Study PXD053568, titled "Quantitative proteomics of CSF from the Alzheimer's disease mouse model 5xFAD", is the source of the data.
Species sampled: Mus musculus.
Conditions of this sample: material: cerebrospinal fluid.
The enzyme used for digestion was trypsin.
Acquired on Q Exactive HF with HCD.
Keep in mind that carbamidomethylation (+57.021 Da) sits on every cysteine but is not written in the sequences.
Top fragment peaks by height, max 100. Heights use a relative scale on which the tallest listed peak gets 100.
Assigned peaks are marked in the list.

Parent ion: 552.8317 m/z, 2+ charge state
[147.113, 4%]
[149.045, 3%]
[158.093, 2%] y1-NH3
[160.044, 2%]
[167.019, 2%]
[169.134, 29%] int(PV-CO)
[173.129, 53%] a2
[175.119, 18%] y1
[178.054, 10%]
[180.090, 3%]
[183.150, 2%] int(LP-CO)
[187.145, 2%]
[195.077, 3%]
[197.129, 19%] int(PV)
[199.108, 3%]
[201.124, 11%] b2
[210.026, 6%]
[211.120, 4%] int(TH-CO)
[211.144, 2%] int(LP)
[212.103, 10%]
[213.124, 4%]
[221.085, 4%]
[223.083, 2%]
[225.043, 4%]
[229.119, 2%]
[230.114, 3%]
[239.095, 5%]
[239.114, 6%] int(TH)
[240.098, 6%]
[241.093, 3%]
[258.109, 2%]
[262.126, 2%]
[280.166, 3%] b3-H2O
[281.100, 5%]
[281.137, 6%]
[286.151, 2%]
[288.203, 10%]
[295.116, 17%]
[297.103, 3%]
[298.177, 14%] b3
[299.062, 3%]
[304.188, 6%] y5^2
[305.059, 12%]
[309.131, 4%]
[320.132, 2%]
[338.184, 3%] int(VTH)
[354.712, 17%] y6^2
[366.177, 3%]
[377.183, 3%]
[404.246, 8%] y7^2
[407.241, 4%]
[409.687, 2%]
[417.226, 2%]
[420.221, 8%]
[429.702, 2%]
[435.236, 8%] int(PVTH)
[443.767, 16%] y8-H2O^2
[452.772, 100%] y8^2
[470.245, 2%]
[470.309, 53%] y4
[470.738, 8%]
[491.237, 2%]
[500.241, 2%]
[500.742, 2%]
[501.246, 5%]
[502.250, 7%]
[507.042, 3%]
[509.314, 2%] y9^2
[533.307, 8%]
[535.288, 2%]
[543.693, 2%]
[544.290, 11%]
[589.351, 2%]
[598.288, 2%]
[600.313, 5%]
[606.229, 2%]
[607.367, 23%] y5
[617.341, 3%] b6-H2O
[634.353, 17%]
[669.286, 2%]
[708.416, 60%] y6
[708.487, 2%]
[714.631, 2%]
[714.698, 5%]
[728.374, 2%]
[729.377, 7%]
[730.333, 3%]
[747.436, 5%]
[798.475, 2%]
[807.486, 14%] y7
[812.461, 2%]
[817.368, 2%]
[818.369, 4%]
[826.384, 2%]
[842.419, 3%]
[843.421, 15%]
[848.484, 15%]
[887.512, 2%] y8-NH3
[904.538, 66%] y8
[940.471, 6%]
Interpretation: SLPVTHPVVR
Assignment confidence: 0.99
Chemical formula: C50H85N15O13
Theoretical neutral mass: 1103.6451 Da
Intensity explained: 62%
Bond coverage: 7 of 9
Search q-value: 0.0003
Order taken from the database: P7-V9